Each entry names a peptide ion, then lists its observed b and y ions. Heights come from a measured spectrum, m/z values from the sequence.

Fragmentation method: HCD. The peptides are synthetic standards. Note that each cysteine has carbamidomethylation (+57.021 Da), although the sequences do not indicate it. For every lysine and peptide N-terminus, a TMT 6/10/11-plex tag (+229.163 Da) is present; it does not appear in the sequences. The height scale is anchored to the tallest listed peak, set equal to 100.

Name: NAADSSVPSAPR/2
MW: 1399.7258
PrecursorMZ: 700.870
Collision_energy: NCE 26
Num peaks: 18
272.172 11 y2
343.209 4 y3
344.213 21 b1
415.250 18 b2
486.287 13 b3
527.294 30 y5
601.314 100 b4
626.362 5 y6
713.394 5 y7
775.378 10 b6
800.426 97 y8
874.447 40 b7
915.453 10 y9
986.490 14 y10
1057.527 14 y11
1058.532 8 b9
1129.569 13 b10
1226.621 2 b11

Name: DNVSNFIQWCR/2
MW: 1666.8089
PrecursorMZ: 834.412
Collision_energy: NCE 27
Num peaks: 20
175.119 58 y1
335.150 18 y2
345.197 100 b1
459.240 42 b2
521.229 33 y3
558.308 55 b3
645.341 24 b4
649.287 36 y4
759.383 30 b5
762.372 18 y5
906.452 58 b6
909.440 21 y6
1019.536 55 b7
1023.483 15 y7
1110.515 52 y8
1147.594 48 b8
1209.583 15 y9
1323.626 39 y10
1333.674 12 b9
1493.704 9 b10

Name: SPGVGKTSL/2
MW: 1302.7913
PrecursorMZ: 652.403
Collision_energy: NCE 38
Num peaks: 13
317.202 100 b1
471.276 9 b3
492.816 14 b6^2
494.305 22 y8^2
543.340 10 b7^2
570.345 11 b4
586.856 13 b8^2
627.366 4 b5
677.440 8 y4
734.461 26 y5
833.529 10 y6
890.551 11 y7
987.604 79 y8

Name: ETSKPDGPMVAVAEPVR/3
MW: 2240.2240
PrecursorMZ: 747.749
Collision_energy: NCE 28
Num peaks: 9
371.240 10 y3
452.779 10 b4^2
558.819 100 b6^2
741.425 5 y7
750.910 5 b10^2
786.429 5 b11^2
835.963 5 b12^2
936.003 14 b14^2
1125.609 29 y11